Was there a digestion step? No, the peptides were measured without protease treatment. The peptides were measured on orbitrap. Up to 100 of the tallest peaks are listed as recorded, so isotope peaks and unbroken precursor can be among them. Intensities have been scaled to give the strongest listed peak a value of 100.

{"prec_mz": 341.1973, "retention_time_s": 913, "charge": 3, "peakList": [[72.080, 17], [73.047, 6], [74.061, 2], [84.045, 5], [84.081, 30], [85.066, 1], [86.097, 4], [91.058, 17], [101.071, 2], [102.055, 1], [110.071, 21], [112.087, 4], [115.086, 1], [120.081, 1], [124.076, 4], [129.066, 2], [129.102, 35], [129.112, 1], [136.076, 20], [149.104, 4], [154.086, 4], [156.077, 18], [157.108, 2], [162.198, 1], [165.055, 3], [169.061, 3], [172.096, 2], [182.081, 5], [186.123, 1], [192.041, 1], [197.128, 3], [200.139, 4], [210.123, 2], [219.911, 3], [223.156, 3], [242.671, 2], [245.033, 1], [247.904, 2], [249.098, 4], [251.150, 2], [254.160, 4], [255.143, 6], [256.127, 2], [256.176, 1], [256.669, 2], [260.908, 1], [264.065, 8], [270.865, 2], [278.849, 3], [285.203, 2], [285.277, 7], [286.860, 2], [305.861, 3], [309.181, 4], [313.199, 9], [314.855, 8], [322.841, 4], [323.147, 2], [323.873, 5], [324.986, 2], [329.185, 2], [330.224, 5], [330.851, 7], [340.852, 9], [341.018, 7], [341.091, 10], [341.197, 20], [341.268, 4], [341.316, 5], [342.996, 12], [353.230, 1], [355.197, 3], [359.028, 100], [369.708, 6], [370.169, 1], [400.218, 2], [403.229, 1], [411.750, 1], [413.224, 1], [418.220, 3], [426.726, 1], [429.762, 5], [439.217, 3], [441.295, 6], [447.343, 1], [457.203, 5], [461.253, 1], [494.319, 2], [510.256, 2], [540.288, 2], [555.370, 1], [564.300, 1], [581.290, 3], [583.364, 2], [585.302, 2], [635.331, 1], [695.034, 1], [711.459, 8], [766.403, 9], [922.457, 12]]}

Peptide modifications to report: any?
Nope.

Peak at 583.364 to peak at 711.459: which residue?
gap=128.095; residue=lysine (K); residue mass=128.095

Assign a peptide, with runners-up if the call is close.
RVGKAAKEY
Est. probability: 99%

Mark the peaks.
immonium V 72.080 | immonium E-H2O 84.045 | immonium K-NH3 84.081 | immonium E 102.055 | immonium R-NH3 112.087 | b2-NH3++ 120.081 | a1 129.112 | immonium Y 136.076 | y1 182.081 | b2 256.176 | b5++ 256.669 | a3 285.203 | b3 313.199 | p+++ 341.197 | y6++ 355.197 | b8-H2O++ 411.750 | y3 439.217 | b4 441.295 | b5-H2O 494.319 | y4 510.256 | a6 555.370 | y5 581.290 | b6 583.364 | b7 711.459 | y7 766.403

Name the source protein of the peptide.
Exosome RNA helicase MTR4 (MTREX, P42285), residues 128 to 136.

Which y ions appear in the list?
y1, y3, y4, y5, y6 and y7.

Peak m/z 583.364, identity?
You are looking at b6 at m/z 583.364, which corresponds to the first 6 residues (RVGKAA), charge 1+.

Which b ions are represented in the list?
b2, b3, b4, b5, b6 and b7.